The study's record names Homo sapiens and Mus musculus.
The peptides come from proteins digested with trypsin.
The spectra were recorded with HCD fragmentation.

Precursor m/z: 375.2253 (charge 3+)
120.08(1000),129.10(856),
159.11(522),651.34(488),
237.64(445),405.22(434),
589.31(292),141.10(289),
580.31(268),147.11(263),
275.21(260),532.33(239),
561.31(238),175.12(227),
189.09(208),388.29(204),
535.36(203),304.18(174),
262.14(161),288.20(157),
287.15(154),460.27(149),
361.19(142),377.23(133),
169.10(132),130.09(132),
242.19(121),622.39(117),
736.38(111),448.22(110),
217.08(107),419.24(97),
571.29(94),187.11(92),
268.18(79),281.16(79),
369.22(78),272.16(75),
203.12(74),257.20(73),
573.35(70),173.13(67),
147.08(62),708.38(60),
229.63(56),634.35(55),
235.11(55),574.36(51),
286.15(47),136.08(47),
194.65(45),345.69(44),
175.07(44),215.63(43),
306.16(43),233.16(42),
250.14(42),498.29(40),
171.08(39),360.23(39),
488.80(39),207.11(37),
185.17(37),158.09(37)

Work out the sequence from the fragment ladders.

The precursor has m/z 375.2253 and charge 3+, which gives a neutral mass of 1122.654 Da.

y ions: C-terminus first, starting mass water plus a proton (19.018):
y1 147.11: +128.09 = K
y2 275.21: +128.10 = K
y3 388.29: +113.08 = L/I
y4 535.36: +147.07 = F
y5 622.39: +87.03 = S
Between the last y ion and the whole peptide (MH+): 501.27 = a gap that this step does not resolve

b-ion series, N-terminus onward, starting at 1.007 (a proton):
b2 304.18: +303.17 = a gap that may be F + R (this step gives no order)
b3 405.22: +101.04 = T
b5 589.31: +184.09 = a gap that may be P + S (this step gives no order)
b6 736.38: +147.07 = F
From the last b ion to the whole peptide (MH+ - H2O): 369.27 = a gap that this step does not resolve

Joining the ladders at b 405.22 and y 622.39: 97.06 = P

Partial sequence: <303.17>TPSFLKK. Each L may be isoleucine.

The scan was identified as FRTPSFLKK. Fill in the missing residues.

303.17 = FR (calculated 303.170)
The whole peptide comes to 1122.655 Da, against 1122.654 measured.

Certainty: secure, 99%
Identified fragments: 120.08: F immonium, 129.10: y1-H2O, 130.09: y1-NH3, 147.11: y1, 194.65: y3²⁺, 203.12: b3²⁺, 257.20: y2-H2O, 268.18: y4²⁺, 275.21: y2, 286.15: b5-H2O²⁺, 287.15: b2-NH3, 304.18: b2, 360.23: y6²⁺, 369.22: prec-H2O³⁺, 377.23: a3, 388.29: y3, 405.22: b3, 488.80: y8²⁺, 535.36: y4, 571.29: b5-H2O, 589.31: b5, 622.39: y5, 708.38: a6, 736.38: b6